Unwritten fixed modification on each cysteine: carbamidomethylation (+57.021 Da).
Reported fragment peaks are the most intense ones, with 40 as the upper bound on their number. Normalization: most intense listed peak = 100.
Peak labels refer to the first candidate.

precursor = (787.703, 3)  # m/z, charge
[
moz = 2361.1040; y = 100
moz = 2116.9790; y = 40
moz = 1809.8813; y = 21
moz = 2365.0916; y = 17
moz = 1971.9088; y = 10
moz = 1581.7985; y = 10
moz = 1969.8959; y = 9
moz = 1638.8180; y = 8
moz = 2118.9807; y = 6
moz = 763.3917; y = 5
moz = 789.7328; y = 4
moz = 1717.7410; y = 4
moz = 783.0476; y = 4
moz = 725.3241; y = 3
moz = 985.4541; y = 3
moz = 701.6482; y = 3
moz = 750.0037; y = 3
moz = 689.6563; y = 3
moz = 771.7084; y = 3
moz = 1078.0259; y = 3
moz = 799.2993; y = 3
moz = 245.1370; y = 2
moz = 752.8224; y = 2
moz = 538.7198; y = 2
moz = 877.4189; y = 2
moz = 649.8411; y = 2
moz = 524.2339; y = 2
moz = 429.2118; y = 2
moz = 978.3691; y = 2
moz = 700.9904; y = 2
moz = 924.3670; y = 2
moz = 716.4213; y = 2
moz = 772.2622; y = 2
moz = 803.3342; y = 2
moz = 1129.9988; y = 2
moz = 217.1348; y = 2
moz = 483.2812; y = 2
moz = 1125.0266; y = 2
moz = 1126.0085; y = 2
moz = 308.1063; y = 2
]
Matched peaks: 483.2812 y9²⁺ | 1581.7985 y16 | 1638.8180 y17 +G | 1809.8813 y19 +GN | 1969.8959 y20 +C | 985.4541 y20²⁺ | 2116.9790 y21 +F | 924.3670 b9 | 1717.7410 b17 | 978.3691 b10-NH3 | 217.1348 a2 | 2361.1040 precursor
Peptide: IMFCGNGGSAADSQHLAAELVGR
Reliability: good
PTMs: only the fixed ones | Molecular formula: C98H157N31O33S2 | Neutral mass: 2360.087 Da | Stretches of unproven order: I1-M2, G5-N6, G8-S9, A10-Q14, H15-A17, A18-R23

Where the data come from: The sample was prepared from Akkermansia muciniphila ATCC BAA-835. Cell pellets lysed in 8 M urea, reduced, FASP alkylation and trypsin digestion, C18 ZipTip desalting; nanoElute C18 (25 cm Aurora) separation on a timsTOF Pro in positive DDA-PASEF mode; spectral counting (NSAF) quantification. Sample details: strain: ATCC BAA-835; treatment: monoculture; medium: BHI base medium; material: cell pellet; time: 24 h. The peptides result from digestion with trypsin. Instrument = timsTOF Pro.